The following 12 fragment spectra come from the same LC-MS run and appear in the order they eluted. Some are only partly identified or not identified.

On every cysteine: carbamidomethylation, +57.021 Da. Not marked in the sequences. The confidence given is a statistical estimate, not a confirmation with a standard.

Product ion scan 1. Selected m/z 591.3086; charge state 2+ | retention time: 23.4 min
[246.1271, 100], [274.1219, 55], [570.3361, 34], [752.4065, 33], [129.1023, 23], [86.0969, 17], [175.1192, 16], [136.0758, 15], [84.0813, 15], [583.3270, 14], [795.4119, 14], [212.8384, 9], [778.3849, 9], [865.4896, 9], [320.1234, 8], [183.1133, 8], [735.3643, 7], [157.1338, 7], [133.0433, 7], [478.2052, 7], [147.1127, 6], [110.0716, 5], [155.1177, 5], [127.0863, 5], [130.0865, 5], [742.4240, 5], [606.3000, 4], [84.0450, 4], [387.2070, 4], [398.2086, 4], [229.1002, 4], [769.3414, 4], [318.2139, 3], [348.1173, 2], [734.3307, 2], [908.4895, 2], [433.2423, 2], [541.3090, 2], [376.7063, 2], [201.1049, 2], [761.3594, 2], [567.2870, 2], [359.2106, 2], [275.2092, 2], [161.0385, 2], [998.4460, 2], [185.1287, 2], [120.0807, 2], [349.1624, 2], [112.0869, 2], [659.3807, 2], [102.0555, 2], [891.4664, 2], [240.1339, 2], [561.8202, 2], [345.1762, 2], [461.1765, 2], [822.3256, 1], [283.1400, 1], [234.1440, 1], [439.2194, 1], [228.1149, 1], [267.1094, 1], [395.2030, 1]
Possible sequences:
1. CIIPNHEK[+43.0058]K, probability 0.85
2. something unlisted, probability 0.15
Formula: C50H84N16O15S
Calculated monoisotopic mass: 1180.6023 Da
Annotation: y1 = 147.1127 | y2 = 318.2139 | y6 = 795.4119 | y6++ = 398.2086 | y7 = 908.4895 | b2 = 274.1219 | b3 = 387.2070 | b6 = 735.3643 | y1-H2O = 129.1023 | y1-NH3 = 130.0865 | y4-NH3 = 567.2870 | y6-NH3 = 778.3849 | y7-NH3 = 891.4664 | a1 = 133.0433 | a2 = 246.1271 | a3 = 359.2106 | HE internal = 267.1094 | PNH internal = 349.1624 | PNHE internal = 478.2052 | imm. E-H2O = 84.0450 | imm. K-NH3 = 84.0813 | imm. L/I = 86.0969 | imm. E = 102.0555 | imm. H = 110.0716

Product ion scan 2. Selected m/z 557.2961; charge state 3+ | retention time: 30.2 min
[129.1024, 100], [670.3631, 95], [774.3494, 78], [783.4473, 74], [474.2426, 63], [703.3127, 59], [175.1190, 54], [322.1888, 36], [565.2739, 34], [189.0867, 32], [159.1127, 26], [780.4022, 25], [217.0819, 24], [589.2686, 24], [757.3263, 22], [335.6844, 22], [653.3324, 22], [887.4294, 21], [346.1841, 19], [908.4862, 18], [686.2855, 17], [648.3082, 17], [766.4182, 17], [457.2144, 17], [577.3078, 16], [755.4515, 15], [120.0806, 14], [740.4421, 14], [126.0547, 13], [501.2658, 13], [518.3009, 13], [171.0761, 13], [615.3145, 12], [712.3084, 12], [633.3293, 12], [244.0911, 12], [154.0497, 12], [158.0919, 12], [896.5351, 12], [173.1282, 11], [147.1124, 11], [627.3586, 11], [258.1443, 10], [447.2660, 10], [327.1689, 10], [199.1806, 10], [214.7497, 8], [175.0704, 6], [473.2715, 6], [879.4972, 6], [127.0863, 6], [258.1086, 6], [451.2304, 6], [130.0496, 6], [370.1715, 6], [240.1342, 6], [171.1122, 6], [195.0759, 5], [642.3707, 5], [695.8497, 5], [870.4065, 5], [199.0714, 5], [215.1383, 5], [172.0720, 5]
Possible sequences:
1. NK[+43.0058]RVEIIANDQGNR, probability 0.90
Formula: C67H116N26O24
Calculated monoisotopic mass: 1668.8656 Da
Annotation: y1 = 175.1190 | y3 = 346.1841 | y4 = 474.2426 | y5 = 589.2686 | y6 = 703.3127 | y7 = 774.3494 | y8 = 887.4294 | b5 = 670.3631 | b5++ = 335.6844 | b6 = 783.4473 | b7 = 896.5351 | y1-NH3 = 158.0919 | y4-NH3 = 457.2144 | y6-NH3 = 686.2855 | y7-NH3 = 757.3263 | y8-NH3 = 870.4065 | b5-NH3 = 653.3324 | b5-NH3++ = 327.1689 | b6-NH3 = 766.4182 | b7-NH3 = 879.4972 | a5 = 642.3707 | a6 = 755.4515 | GN internal = 172.0720 | DQ internal = 244.0911

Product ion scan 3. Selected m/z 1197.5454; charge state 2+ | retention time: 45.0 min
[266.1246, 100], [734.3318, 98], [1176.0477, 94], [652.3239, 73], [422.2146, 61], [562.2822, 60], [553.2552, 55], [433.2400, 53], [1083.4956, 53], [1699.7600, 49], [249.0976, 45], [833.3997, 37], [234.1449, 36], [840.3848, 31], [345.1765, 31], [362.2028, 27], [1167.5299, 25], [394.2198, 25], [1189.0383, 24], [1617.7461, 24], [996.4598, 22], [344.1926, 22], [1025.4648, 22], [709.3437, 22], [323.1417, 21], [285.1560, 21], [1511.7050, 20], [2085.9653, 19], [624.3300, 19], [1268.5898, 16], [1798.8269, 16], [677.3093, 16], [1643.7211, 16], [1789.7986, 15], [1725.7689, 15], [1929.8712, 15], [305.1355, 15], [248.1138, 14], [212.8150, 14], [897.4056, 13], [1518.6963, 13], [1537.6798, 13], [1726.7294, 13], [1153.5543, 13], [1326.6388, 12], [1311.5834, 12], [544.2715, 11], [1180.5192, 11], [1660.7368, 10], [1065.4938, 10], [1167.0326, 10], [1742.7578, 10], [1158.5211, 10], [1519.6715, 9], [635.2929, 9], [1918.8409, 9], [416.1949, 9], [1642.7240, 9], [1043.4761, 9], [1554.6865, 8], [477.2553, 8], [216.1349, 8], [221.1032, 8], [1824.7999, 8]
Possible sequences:
1. HQGVMVGMGQK[+43.0058]DSYVGDEAQSK, probability 0.90
Formula: C98H156N30O36S2
Calculated monoisotopic mass: 2393.0740 Da
Annotation: y2 = 234.1449 | y3 = 362.2028 | y4 = 433.2400 | y5 = 562.2822 | y6 = 677.3093 | y7 = 734.3318 | y8 = 833.3997 | y9 = 996.4598 | y10 = 1083.4956 | y16 = 1742.7578 | b2 = 266.1246 | b4 = 422.2146 | b5 = 553.2552 | b6 = 652.3239 | b7 = 709.3437 | b8 = 840.3848 | b9 = 897.4056 | b10 = 1025.4648 | b12 = 1311.5834 | y2-H2O = 216.1349 | y3-H2O = 344.1926 | y3-NH3 = 345.1765 | y5-H2O = 544.2715 | y11-H2O = 1180.5192 | y14-NH3 = 1537.6798 | y17-NH3 = 1824.7999 | b2-H2O = 248.1138 | b2-NH3 = 249.0976 | b3-H2O = 305.1355 | b6-NH3 = 635.2929 | b15-NH3 = 1643.7211 | b16-H2O = 1699.7600 | a4 = 394.2198 | a6 = 624.3300 | precursor-NH3++ = 1189.0383 | QGV internal = 285.1560 | QGVM internal = 416.1949

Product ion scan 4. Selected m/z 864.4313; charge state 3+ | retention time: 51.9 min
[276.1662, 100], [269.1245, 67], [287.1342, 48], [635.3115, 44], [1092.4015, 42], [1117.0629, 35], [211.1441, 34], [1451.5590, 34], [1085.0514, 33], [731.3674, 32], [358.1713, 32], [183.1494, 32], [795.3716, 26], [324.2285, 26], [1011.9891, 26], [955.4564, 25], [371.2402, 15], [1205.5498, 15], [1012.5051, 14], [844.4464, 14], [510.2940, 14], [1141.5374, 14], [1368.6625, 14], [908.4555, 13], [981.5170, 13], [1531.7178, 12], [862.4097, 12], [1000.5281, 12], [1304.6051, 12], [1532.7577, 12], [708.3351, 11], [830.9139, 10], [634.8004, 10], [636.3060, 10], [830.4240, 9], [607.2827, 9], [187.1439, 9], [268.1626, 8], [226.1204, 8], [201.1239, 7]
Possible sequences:
1. GTQAPLLADKYQVCHLSTGDM[+15.9949]LR via the M+1 peak, probability 0.99
Formula: C110H180N32O36S2
Calculated monoisotopic mass: 2589.2679 Da
Annotation: y5 = 607.2827 | y6 = 708.3351 | y7 = 795.3716 | y8 = 908.4555 | y10 = 1205.5498 | y11 = 1304.6051 | y14++ = 862.4097 | y16++ = 955.4564 | y17++ = 1011.9891 | y19++ = 1117.0629 | b3 = 287.1342 | b4 = 358.1713 | y3-CH4SO = 371.2402 | y7-CH4SO = 731.3674 | y8-CH4SO = 844.4464 | y9-CH4SO = 981.5170 | y10-CH4SO = 1141.5374 | y12-CH4SO = 1368.6625 | b3-H2O = 269.1245 | b19-NH3++ = 1012.5051 | PLL internal = 324.2285 | PLLAD internal = 510.2940

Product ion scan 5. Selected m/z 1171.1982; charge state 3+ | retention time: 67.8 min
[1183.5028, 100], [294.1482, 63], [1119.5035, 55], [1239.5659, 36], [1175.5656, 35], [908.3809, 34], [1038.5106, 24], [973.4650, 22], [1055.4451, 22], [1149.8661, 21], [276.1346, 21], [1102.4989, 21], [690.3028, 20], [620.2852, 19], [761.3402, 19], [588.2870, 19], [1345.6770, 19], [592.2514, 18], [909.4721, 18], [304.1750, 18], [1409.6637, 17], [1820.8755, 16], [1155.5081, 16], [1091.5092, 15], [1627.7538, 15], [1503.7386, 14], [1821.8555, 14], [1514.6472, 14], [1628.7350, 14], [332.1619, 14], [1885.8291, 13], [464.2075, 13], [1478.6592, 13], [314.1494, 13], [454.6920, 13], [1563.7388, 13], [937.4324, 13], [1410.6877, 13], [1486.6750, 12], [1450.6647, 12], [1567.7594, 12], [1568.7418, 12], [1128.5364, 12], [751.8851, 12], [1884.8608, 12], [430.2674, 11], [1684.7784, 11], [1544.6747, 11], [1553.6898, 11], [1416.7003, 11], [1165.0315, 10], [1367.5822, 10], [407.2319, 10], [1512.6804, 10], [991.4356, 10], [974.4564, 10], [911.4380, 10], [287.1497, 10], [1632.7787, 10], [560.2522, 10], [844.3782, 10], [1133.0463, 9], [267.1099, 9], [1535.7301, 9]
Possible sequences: no confident match

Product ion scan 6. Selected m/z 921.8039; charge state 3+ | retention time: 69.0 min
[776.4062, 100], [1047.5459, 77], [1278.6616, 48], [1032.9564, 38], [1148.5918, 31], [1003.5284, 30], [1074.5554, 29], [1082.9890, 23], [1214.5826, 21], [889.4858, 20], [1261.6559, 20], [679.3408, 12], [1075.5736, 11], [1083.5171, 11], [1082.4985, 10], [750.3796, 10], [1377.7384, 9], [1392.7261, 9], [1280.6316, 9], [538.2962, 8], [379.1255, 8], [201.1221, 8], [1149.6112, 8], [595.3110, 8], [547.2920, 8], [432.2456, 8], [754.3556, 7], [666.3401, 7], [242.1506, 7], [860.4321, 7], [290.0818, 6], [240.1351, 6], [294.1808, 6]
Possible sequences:
1. KYGDTTKELEGYVGFANLPNQVYR via the M+1 peak, probability 0.90
Formula: C125H188N32O39
Calculated monoisotopic mass: 2761.3711 Da
Annotation: y5 = 679.3408 | y6 = 776.4062 | y7 = 889.4858 | y8 = 1003.5284 | y9 = 1074.5554 | y11 = 1278.6616 | y12 = 1377.7384 | y11-NH3 = 1261.6559

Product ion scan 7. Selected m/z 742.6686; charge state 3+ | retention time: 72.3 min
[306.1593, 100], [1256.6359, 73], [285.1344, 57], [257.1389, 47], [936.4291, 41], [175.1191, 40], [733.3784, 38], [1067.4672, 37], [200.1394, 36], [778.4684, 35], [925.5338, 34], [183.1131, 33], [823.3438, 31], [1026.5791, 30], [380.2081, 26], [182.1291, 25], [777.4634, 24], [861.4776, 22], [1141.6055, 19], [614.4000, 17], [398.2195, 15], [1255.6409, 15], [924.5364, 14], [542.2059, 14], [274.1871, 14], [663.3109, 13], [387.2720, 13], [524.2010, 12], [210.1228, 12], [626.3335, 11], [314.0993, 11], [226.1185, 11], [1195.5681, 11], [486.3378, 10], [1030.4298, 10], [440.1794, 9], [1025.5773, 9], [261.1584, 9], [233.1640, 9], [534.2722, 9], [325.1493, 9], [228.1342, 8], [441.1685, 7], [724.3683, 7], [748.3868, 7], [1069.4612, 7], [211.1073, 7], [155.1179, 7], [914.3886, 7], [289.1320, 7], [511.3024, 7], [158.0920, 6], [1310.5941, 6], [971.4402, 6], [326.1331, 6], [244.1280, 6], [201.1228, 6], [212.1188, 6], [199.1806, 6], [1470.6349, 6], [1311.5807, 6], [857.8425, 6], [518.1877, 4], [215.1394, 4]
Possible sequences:
1. HFILDECDKMLCELDMR via the M+1 peak, probability 0.99
Formula: C93H149N25O30S4
Calculated monoisotopic mass: 2223.9785 Da
Annotation: y1 = 175.1191 | y2 = 306.1593 | y4 = 534.2722 | y5 = 663.3109 | y6 = 823.3438 | y7 = 936.4291 | y8 = 1067.4672 | y9 = 1195.5681 | y10 = 1310.5941 | y11 = 1470.6349 | y13++ = 857.8425 | y14++ = 914.3886 | b2 = 285.1344 | b3 = 398.2195 | b4 = 511.3024 | b5 = 626.3335 | b8 = 1030.4298 | y1-NH3 = 158.0920 | y2-NH3 = 289.1320 | b3-H2O = 380.2081 | a2 = 257.1389 | FI-CO internal = 233.1640 | DK internal = 244.1280 | FI internal = 261.1584 | LDEC internal = 518.1877

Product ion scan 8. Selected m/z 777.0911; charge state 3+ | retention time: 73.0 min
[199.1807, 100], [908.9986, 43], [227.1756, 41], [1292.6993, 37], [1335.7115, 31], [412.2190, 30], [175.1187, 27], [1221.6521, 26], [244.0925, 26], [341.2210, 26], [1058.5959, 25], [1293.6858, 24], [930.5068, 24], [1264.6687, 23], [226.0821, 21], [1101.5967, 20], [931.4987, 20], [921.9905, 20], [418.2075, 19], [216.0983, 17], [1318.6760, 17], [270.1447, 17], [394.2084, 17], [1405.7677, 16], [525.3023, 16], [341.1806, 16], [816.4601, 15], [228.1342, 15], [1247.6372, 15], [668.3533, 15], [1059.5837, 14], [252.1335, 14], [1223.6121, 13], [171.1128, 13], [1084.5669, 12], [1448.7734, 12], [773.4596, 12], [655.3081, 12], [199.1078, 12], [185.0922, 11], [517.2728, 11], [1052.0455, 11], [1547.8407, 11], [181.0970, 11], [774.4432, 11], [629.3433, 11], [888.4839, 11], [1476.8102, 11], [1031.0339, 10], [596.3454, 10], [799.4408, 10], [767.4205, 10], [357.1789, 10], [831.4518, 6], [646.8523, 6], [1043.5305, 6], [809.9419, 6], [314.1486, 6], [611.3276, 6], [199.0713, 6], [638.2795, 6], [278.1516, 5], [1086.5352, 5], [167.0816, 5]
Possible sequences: unassigned

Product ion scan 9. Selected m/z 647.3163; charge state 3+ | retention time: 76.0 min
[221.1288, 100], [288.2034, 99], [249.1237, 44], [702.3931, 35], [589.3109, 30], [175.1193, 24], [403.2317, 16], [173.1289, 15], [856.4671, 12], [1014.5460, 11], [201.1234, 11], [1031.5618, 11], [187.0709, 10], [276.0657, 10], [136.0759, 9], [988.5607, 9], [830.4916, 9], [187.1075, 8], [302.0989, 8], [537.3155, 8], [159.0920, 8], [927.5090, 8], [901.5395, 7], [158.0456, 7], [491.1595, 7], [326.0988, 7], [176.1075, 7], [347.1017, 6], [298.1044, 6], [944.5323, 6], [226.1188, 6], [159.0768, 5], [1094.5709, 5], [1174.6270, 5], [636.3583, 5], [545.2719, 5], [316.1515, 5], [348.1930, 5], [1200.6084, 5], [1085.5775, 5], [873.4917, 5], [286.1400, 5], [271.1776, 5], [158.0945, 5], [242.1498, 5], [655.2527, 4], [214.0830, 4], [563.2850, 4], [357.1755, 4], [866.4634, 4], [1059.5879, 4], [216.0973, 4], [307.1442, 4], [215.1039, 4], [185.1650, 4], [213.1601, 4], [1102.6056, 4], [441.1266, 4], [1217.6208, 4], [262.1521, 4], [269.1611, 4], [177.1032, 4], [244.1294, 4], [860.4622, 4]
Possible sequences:
1. TFVSGACDASAK[+43.0058]LWDIR, probability 0.90
Formula: C84H130N24O27S
Calculated monoisotopic mass: 1938.9258 Da
Annotation: y1 = 175.1193 | y2 = 288.2034 | y3 = 403.2317 | y4 = 589.3109 | y5 = 702.3931 | y6 = 873.4917 | y7 = 944.5323 | y8 = 1031.5618 | y9 = 1102.6056 | y10 = 1217.6208 | b2 = 249.1237 | b3 = 348.1930 | b6 = 563.2850 | y1-NH3 = 158.0945 | y2-NH3 = 271.1776 | y6-NH3 = 856.4671 | y7-NH3 = 927.5090 | y8-NH3 = 1014.5460 | y9-NH3 = 1085.5775 | y10-NH3 = 1200.6084 | b6-H2O = 545.2719 | a2 = 221.1288 | AS internal = 159.0768 | DA internal = 187.0709 | VS internal = 187.1075 | SGA internal = 216.0973 | VSG-H2O internal = 226.1188 | VSG internal = 244.1294 | CD internal = 276.0657 | ACD internal = 347.1017 | imm. W = 159.0920

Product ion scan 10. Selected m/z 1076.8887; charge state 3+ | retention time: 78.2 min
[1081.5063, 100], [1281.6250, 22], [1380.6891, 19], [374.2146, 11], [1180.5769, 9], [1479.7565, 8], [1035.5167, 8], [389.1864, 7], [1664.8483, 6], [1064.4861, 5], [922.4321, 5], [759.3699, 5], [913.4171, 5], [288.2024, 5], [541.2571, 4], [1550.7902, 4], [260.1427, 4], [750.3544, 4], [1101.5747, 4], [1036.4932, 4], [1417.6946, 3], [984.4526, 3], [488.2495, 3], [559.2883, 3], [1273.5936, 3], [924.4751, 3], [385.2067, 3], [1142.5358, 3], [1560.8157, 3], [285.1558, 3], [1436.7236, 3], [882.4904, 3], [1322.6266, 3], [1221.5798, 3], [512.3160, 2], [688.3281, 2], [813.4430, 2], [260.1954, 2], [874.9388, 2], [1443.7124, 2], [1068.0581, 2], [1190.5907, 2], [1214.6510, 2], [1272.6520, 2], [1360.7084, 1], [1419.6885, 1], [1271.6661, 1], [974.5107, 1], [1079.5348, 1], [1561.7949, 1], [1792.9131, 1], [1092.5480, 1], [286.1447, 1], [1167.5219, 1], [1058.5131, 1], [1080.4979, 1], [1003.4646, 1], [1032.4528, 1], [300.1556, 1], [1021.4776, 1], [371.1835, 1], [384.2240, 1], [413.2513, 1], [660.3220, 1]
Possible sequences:
1. MKEVAEAYLGETIKNAVVTVPAYFNDAQR via the M+1 peak, probability 0.99
Formula: C144H227N37O45S
Calculated monoisotopic mass: 3226.6332 Da
Annotation: y3 = 374.2146 | y6 = 750.3544 | y7 = 913.4171 | y8 = 984.4526 | y9 = 1081.5063 | y9++ = 541.2571 | y10 = 1180.5769 | y11 = 1281.6250 | y12 = 1380.6891 | y13 = 1479.7565 | y14 = 1550.7902 | y15 = 1664.8483 | y16 = 1792.9131 | b2 = 260.1427 | b3 = 389.1864 | b4 = 488.2495 | b5 = 559.2883 | b6 = 688.3281 | b7 = 759.3699 | b8 = 922.4321 | b9 = 1035.5167 | b10 = 1092.5480 | b11 = 1221.5798 | b12 = 1322.6266 | b16++ = 874.9388 | b17++ = 924.4751 | y9-NH3 = 1064.4861 | b7-H2O++ = 371.1835 | b13-H2O = 1417.6946 | NAV internal = 285.1558 | EVA internal = 300.1556 | NAVV internal = 384.2240 | KNAV internal = 413.2513

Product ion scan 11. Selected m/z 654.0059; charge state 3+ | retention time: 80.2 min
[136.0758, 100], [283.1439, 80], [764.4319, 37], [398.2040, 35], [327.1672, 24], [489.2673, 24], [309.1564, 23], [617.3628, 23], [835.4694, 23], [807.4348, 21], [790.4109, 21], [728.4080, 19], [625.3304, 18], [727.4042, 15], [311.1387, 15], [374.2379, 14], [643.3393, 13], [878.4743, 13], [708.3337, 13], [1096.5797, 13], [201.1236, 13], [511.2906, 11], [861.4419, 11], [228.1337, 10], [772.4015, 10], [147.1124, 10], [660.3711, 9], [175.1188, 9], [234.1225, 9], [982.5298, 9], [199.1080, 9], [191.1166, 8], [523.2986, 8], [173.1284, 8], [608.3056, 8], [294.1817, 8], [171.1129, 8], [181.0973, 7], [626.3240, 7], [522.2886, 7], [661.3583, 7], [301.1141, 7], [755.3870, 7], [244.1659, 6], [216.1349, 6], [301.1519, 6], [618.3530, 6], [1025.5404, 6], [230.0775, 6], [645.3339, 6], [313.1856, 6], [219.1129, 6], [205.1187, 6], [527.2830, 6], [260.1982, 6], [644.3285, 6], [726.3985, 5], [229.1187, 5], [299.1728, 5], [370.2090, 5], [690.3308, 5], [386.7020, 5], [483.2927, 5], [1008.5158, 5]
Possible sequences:
1. YFPTQALNFAFK[+43.0058]DNIK, probability 0.90
Formula: C93H134N22O25
Calculated monoisotopic mass: 1958.9890 Da
Annotation: y1 = 147.1124 | y2 = 260.1982 | y3 = 374.2379 | y4 = 489.2673 | y5 = 660.3711 | y6 = 807.4348 | y7 = 878.4743 | y8 = 1025.5404 | b2 = 311.1387 | b6 = 708.3337 | y5-NH3 = 643.3393 | y6-NH3 = 790.4109 | y7-NH3 = 861.4419 | y8-NH3 = 1008.5158 | b6-H2O = 690.3308 | a2 = 283.1439 | PT-CO internal = 171.1129 | PT-H2O internal = 181.0973 | FA-CO internal = 191.1166 | PT internal = 199.1080 | FA internal = 219.1129 | LN internal = 228.1337 | DN internal = 230.0775 | ALN internal = 299.1728 | TQA internal = 301.1519 | PTQ-H2O internal = 309.1564 | QAL internal = 313.1856 | PTQ internal = 327.1672 | PTQA internal = 398.2040 | PTQAL internal = 511.2906 | PTQALN internal = 625.3304 | imm. Y = 136.0758

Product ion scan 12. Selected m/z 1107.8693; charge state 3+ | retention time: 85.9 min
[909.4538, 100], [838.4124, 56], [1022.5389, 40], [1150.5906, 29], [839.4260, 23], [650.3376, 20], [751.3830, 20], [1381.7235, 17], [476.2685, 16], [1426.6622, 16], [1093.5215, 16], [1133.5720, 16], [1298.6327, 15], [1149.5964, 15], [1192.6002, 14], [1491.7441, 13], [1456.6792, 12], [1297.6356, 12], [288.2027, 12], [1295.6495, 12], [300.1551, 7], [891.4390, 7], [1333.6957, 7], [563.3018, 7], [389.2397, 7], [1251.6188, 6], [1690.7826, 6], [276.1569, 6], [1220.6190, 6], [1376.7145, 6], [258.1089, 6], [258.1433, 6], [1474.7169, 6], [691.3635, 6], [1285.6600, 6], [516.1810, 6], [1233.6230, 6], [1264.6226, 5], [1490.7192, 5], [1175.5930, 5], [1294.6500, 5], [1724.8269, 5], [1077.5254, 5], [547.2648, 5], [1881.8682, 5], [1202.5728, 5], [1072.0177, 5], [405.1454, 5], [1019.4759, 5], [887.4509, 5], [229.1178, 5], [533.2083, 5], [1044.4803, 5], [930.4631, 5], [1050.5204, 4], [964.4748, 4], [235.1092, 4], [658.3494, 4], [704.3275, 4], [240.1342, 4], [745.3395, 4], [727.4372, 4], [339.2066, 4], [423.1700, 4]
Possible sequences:
1. DIKEK[+43.0058]LCYVALDFEQEM[+15.9949]QIASTSSSLEK, probability 0.50
2. DIK[+43.0058]EKLCYVALDFEQEM[+15.9949]QIASTSSSLEK, probability 0.40
Annotation (first sequence): y2 = 276.1569 | y3 = 389.2397 | y4 = 476.2685 | y5 = 563.3018 | y6 = 650.3376 | y7 = 751.3830 | y8 = 838.4124 | y9 = 909.4538 | y10 = 1022.5389 | y11 = 1150.5906 | y12 = 1297.6356 | y13 = 1426.6622 | b2 = 229.1178 | b7 = 930.4631 | b8 = 1093.5215 | b8++ = 547.2648 | b9 = 1192.6002 | b11 = 1376.7145 | b12 = 1491.7441 | y2-H2O = 258.1433 | y9-H2O = 891.4390 | y11-NH3 = 1133.5720 | y12-CH4SO = 1233.6230 | y14-CH4SO = 1490.7192 | y17-CH4SO = 1881.8682 | b3-H2O = 339.2066 | b9-NH3 = 1175.5930 | b12-NH3 = 1474.7169 | EQ internal = 258.1089 | ALD internal = 300.1551 | QEM[+15.9949] internal = 405.1454 | CYV internal = 423.1700 | y12 isotope = 1298.6327

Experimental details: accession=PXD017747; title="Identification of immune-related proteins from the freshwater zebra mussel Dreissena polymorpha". Derived from Dreissena polymorpha. Hemolymph centrifuged into hemocytes (Tri-reagent extraction) and plasma (acetone precipitation); short SDS-PAGE migration, single band, trypsin digestion; nanoLC C18 90 min gradient, Q Exactive HF data-dependent Top20, spectral counting. Protease used: trypsin. Acquisition instrument: Q Exactive HF.